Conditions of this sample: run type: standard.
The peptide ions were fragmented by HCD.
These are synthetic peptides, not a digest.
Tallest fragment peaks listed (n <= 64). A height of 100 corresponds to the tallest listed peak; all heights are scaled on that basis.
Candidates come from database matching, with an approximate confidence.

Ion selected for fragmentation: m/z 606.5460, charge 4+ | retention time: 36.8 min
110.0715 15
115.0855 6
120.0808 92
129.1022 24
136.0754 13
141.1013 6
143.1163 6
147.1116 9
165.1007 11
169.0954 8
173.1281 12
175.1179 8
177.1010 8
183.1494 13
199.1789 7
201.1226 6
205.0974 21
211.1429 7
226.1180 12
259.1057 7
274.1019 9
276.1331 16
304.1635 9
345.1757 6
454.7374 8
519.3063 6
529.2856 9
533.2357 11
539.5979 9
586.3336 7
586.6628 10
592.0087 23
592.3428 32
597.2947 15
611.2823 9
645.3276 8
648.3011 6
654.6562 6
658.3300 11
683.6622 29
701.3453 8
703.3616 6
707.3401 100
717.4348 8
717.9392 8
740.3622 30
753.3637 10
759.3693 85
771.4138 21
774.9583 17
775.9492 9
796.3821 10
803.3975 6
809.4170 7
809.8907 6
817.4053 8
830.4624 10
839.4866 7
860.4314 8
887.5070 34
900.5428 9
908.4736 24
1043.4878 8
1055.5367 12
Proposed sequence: FGVASGDRAEGSPHFHLEWAPR
Certainty: near certain
PTMs: none
Precursor mass error: -0.7 ppm
Share of listed intensity explained: 55%
Bond coverage: 14 of 21
Residues whose order the peaks leave open: G6-D7, A9-S12, P13-H14, W19-P21
Ion assignments:
- 175.12: y1
- 529.29: y4
- 658.33: y5
- 771.41: y6
- 908.47: y7
- 454.74: y7^2+
- 1055.54: y8
- 645.33: y10^2+
- 817.41: y14^2+
- 597.29: y15^3+
- 654.66: y17^3+
- 683.66: y18^3+
- 707.34: y19^3+
- 740.36: y20^3+
- 759.37: y21^3+
- 205.10: b2
- 304.16: b3
- 177.10: a2
- 141.10: internal AP-28
- 169.10: internal AP
- 274.10: internal EGS
- 110.07: imm H
- 120.08: imm F